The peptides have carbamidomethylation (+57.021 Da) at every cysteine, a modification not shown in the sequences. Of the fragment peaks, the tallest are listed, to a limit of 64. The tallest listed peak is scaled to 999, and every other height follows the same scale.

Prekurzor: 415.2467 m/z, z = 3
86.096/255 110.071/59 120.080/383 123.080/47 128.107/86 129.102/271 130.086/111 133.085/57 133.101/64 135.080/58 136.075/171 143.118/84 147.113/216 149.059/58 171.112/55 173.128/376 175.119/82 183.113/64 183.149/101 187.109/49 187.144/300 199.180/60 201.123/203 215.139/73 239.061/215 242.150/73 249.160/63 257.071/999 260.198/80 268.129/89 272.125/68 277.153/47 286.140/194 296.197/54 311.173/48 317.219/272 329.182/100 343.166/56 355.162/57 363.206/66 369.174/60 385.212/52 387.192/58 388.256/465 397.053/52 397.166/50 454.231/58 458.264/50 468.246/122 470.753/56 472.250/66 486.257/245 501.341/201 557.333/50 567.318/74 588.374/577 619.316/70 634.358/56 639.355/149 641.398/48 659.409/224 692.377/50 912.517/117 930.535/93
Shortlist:
1) VTIGDVASLAGLK [secure, 99%]
Molecular formula: C55H98N14O18 | Bonds covered: 10 of 12 | Species: Pisum sativum | Precursor neutral mass: 1242.718 Da | Order taken from the database: V1-T2, G4-D5
Annotated peaks: imm L/I at 86.096, y1-H2O at 129.102, y1-NH3 at 130.086, internal-IG-CO at 143.118, y1 at 147.113, internal-IG at 171.112, a2 at 173.128, b2-H2O at 183.113, internal-TI-CO at 187.144, b2 at 201.123, internal-TI at 215.139, internal-LAG at 242.150, y2 at 260.198, internal-GDV at 272.125, internal-IGD at 286.140, b3-H2O at 296.197, y3 at 317.219, internal-SLAG at 329.182, internal-IGDV at 385.212, y4 at 388.256, a5 at 458.264, b5-H2O at 468.246, b5 at 486.257, y5 at 501.341, b6-H2O at 567.318, y6 at 588.374, y7-H2O at 641.398, y7 at 659.409, y10-H2O at 912.517, y10 at 930.535

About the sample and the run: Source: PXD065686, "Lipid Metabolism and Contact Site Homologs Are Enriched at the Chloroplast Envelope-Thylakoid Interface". Organism: Lathyrus oleraceus. Protein cleavage by trypsin. Instrument | Orbitrap Eclipse.